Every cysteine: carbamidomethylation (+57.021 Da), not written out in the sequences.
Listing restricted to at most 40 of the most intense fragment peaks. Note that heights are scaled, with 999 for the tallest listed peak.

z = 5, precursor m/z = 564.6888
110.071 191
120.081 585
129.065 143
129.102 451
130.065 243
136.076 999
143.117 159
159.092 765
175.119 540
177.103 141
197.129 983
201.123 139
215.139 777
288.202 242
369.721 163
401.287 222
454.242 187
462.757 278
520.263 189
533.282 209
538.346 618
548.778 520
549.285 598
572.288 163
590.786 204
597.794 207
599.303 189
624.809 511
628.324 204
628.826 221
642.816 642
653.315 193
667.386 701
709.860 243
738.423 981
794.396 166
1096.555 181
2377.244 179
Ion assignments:
110.07: Imm-H
136.08: Imm-Y
159.09: Imm-W
175.12: y(1)
215.14: a(2)
288.20: y(2)
369.72: y(6)++
401.29: y(3)
454.24: y(7)-NH3++
462.76: y(7)++
520.26: y(8)++
538.35: y(4)
548.78: y(9)++
549.29: y(9)++ M+1
572.29: b(5)
590.79: y(10)-NH3++
599.30: y(10)++
628.32: b(11)-H2O++
628.83: b(11)-H2O++ M+1
642.82: y(11)++
667.39: y(5)
709.86: b(12)-H2O++
738.42: y(6)
1096.56: y(9)
Ranking:
1) EITDLAHKHDIYVSTGDWAEHLLR (almost certain, 99%)
Formula: C126H191N35O39
Explained intensity: 70%
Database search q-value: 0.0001
Precursor neutral mass: 2818.408 Da
Order not fixed by the main ion series: E1-L5, A6-V13

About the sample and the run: The protease used was trypsin. The data come from Q Exactive.